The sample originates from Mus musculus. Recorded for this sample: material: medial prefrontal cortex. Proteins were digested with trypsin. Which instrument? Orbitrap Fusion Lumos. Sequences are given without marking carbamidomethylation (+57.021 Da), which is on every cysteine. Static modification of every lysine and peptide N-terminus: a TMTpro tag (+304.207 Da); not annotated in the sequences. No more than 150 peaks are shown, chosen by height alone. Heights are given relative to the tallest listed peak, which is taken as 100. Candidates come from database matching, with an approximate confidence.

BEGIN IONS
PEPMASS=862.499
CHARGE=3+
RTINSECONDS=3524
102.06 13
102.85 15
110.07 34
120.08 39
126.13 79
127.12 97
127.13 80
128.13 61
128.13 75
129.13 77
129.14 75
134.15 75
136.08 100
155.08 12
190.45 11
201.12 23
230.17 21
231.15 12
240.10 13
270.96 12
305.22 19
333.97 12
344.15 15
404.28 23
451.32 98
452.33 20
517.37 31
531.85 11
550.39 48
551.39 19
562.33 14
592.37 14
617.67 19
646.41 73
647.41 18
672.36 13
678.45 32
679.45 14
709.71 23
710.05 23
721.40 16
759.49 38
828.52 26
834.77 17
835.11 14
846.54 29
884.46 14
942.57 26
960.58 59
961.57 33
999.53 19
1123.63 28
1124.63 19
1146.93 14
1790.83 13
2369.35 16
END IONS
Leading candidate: VIELSNYISLDDLQQVK (confidence 99%)
Modified residues: only the fixed ones; Chemical formula: C104[13C]14H195N23[15N]4O36; Calculated mass: 2584.4609 Da; Intensity explained: 76%; Backbone bonds with an ion: 9 of 16; From protein: Glycerophosphocholine cholinephosphodiesterase ENPP6 (Enpp6, Q8BGN3); Location: 252-268; Protein's organism: Mus musculus
Fragment matches: 102.06 imm E; 126.13 reporter ion; 127.12 reporter ion; 127.13 reporter ion; 128.13 reporter ion; 128.13 reporter ion; 129.13 reporter ion; 129.14 reporter ion; 134.15 reporter ion; 136.08 imm Y; 201.12 internal-LS; 305.22 cleaved tag; 344.15 internal-LDD; 404.28 b1; 451.32 y1; 452.33 y1 isotope; 517.37 b2; 550.39 y2; 551.39 y2 isotope; 646.41 b3; 647.41 b3 isotope; 678.45 y3; 679.45 y3 isotope; 759.49 b4; 828.52 b5-18; 942.57 b6-18; 960.58 b6; 961.57 b6 isotope; 1123.63 b7; 1124.63 b7 isotope